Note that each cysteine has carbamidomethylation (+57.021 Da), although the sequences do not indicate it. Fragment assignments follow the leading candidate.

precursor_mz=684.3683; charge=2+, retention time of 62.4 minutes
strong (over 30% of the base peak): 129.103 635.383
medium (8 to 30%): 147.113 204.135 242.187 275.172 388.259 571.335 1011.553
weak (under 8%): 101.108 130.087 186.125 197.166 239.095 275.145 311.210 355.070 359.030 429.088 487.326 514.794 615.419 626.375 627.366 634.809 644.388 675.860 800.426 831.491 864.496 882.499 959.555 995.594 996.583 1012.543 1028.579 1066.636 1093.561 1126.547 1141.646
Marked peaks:
147.11  y1 +K
204.14  y2 +G
275.17  y3 +A
388.26  y4 +I
487.33  y5 +V
615.42  y6 +K
831.49  y8 +SE
959.56  y9 +Q
1126.55  y10 +S(+79.97)
242.19  b2 +KI
1093.56  b9
129.10  y1-H2O
130.09  y1-NH3
186.13  y2-H2O
1028.58  y10-H3PO4
514.79  y10-H3PO4++
1141.65  y11-H3PO4
571.34  y11-H3PO4++
311.21  b3-H3PO4
882.50  b8-H3PO4
995.59  b9-H3PO4
1066.64  b10-H3PO4
101.11  a1
635.38  precursor-H3PO4++
675.86  precursor-NH3++
Leading candidate: KIS(+79.97)QSEKVIAGK
Confidence in the match: firm
Explained intensity: 86%
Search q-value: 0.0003
Source protein: Large ribosomal subunit protein eL19 (rpl-19, O02639)
Precursor neutral mass: 1366.722 Da
Order not shown by the fragments: K1-I2, S5-E6

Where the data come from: The sample material stems from Caenorhabditis elegans. Recorded for this sample: material: whole animals, neuronal proteins labelled by TurboID; genotype: pan-neuronal pkc-1(A160E) gain of function; pan-neuronal TurboID; time: young adult; extract: streptavidin-enriched proteins, phosphopeptides. The proteins underwent trypsin digestion. The mass spectrometer used was Q Exactive HF, with HCD as the fragmentation method.